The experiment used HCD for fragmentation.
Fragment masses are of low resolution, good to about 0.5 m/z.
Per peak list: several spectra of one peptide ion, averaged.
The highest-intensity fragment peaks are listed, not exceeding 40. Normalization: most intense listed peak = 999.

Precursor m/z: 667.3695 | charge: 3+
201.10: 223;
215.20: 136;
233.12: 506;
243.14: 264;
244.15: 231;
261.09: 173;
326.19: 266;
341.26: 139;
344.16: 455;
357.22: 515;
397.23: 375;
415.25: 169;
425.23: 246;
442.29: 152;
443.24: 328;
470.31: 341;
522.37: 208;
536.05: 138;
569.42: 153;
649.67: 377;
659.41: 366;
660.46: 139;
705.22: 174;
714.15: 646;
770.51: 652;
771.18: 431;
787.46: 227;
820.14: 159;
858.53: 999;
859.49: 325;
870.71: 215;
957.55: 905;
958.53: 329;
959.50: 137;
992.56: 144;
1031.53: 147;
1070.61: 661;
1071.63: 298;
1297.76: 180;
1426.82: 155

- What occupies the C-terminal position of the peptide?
  K, lysine.

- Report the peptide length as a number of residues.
  Peptide length = 17 residues.

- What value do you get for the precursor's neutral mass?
  Neutral mass = 3 × (m/z − 1.00728) = 1999.087 Da.

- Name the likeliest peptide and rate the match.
  EMTVIENLLVAQHQQL[Label:13C(6)]K
Match probability: 0.99

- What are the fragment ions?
  233.12 (a2), 243.14 (b2-H2O), 261.09 (b2), 344.16 (b3-H2O), 443.24 (b4-H2O), 522.37 (y4), 536.05 (y9 2+), 649.67 (y11 2+), 659.41 (y5), 660.46 (y5 isotope), 714.15 (y12 2+), 770.51 (y13 2+), 787.46 (y6), 820.14 (y14 2+), 858.53 (y7), 859.49 (y7 isotope), 870.71 (y15 2+), 957.55 (y8), 958.53 (y8 isotope), 1070.61 (y9), 1071.63 (y9 isotope), 1297.76 (y11), 1426.82 (y12)

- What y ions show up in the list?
  y4, y5, y6, y7, y8, y9, y11, y12, y13, y14 and y15.

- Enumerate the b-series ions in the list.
  b2.

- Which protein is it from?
  High-affinity branched-chain amino acid transport ATP-binding protein LivG (livG, P0A9S7), residues 94 to 110.

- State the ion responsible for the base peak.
  Peak at m/z 858.53, assigned y7: the last 7 residues (AQHQQLK), charge 1+.